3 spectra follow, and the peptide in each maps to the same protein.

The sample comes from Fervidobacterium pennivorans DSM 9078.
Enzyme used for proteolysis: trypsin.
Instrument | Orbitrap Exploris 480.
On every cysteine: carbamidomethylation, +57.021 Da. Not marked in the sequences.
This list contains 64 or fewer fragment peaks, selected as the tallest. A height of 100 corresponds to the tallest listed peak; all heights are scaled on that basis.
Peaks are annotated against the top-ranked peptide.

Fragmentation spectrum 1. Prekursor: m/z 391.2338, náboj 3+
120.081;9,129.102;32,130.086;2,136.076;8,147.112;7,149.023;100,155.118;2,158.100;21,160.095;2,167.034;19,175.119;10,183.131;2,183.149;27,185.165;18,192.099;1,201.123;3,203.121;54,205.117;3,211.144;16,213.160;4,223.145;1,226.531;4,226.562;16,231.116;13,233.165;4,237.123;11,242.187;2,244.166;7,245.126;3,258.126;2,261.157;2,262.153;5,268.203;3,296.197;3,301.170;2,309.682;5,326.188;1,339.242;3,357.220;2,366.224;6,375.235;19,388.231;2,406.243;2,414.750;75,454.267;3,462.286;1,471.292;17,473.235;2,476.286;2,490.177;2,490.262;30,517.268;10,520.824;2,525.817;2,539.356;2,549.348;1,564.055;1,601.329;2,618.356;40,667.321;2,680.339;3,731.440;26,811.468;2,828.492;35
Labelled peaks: 175.119 = y1+ | 183.149 = internal-LP-CO | 185.165 = internal-VL-CO | 201.123 = internal-LS | 203.121 = a2+ | 211.144 = internal-LP | 213.160 = internal-VL | 231.116 = b2+ | 237.123 = y4-NH3++ | 242.187 = internal-LK | 245.126 = y2-NH3+ | 262.153 = y2+ | 301.170 = y5-NH3++ | 309.682 = y5++ | 326.188 = b3-H2O+ | 357.220 = y3-H2O+ | 366.224 = y6++ | 375.235 = y3+ | 414.750 = y7++ | 454.267 = internal-PLKD | 462.286 = y8-H2O++ | 471.292 = y8++ | 473.235 = y4-NH3+ | 490.262 = y4+ | 520.824 = y9++ | 601.329 = y5-NH3+ | 618.356 = y5+ | 731.440 = y6+ | 811.468 = y7-NH3+ | 828.492 = y7+
Rank 1: MVLPLKDLSR
Conf.: high
Other possibilities: none

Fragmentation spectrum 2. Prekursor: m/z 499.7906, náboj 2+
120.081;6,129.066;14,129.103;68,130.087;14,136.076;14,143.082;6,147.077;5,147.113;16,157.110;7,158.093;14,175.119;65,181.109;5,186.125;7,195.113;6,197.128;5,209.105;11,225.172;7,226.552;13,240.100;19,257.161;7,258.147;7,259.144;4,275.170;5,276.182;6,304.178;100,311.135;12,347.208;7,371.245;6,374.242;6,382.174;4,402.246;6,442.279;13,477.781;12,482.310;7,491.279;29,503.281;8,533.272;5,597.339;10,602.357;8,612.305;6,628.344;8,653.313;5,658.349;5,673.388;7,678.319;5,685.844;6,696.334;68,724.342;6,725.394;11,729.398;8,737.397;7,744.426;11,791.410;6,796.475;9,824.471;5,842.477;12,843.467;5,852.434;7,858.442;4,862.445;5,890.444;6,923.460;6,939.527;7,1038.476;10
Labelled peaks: 157.110 = y1-H2O+ | 158.093 = y1-NH3+ | 175.119 = y1+ | 257.161 = y2-NH3+ | 371.245 = b3+ | 402.246 = y3+ | 491.279 = parent-NH3++ | 597.339 = b5+ | 628.344 = y5+ | 725.394 = b6+ | 729.398 = y6+ | 796.475 = a7+ | 824.471 = b7+ | 842.477 = y7+
Rank 1: RITPEQVR
Conf.: high
Other possibilities: none

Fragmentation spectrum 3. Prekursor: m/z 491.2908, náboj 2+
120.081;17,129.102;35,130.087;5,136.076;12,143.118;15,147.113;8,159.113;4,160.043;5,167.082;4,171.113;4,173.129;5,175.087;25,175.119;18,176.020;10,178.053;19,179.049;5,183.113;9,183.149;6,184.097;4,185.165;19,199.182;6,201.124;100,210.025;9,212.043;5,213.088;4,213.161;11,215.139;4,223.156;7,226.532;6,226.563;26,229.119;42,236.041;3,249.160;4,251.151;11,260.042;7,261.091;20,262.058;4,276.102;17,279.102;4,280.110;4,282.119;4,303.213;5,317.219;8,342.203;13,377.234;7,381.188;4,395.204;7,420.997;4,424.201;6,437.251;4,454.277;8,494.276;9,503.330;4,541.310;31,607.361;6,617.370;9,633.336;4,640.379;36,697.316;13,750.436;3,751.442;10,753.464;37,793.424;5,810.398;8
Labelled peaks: 129.102 = y1-H2O+ | 130.087 = y1-NH3+ | 147.113 = y1+ | 201.124 = a2+ | 229.119 = b2+ | 282.119 = internal-SHG | 317.219 = y3+ | 342.203 = b3+ | 377.234 = y7++ | 381.188 = internal-VSHG | 395.204 = internal-SHGI | 437.251 = y4-NH3+ | 454.277 = y4+ | 541.310 = y5+ | 640.379 = y6+ | 753.464 = y7+
Rank 1: DLLVSHGIK
Conf.: high
Other possibilities: none

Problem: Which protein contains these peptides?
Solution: Redox-sensing transcriptional repressor Rex (rex, H9UBT4).

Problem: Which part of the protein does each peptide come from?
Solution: RITPEQVR (48-55), MVLPLKDLSR (136-145), DLLVSHGIK (169-177).

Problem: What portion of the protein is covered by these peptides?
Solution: 27 of 231 residues (12%).